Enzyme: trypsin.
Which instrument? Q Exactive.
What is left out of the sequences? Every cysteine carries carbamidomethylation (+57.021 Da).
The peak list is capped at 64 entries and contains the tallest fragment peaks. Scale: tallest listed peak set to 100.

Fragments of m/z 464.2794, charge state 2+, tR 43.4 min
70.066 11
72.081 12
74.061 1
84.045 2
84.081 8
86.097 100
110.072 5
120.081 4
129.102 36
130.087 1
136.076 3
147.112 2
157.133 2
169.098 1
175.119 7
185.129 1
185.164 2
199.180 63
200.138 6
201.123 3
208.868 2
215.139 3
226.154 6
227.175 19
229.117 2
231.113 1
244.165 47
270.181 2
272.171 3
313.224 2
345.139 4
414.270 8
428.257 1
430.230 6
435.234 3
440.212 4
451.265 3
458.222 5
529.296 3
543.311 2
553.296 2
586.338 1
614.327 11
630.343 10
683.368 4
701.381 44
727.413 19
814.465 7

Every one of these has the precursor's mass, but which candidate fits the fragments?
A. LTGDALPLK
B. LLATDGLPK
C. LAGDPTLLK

B - LLATDGLPK. The matched b and y ions number 4 for A, 8 for B and 3 for C.

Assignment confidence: very strong
Peak identities: L/I immonium (86.10) | a2 (199.18) | y2 (244.17) | y7 (701.38) | y1-H2O (129.10) | b2 (227.18) | P immonium (70.07) | y6 (630.34) | K-NH3 immonium (84.08) | y4 (414.27) | y8 (814.47) | y2-H2O (226.15) | internal ATDG (345.14) | y7-H2O (683.37) | y5 (529.30) | internal LA-CO (157.13) | b6-H2O (553.30) | y1 (147.11) | y1-NH3 (130.09) | T immonium (74.06) | internal LA (185.13)
Looks chimeric with: AKLYYLR (2+, m/z 463.78): y1 (175.12) | b2 (200.14) | b3 (313.22) | y3 (451.27) | y4 (614.33) | y5 (727.41)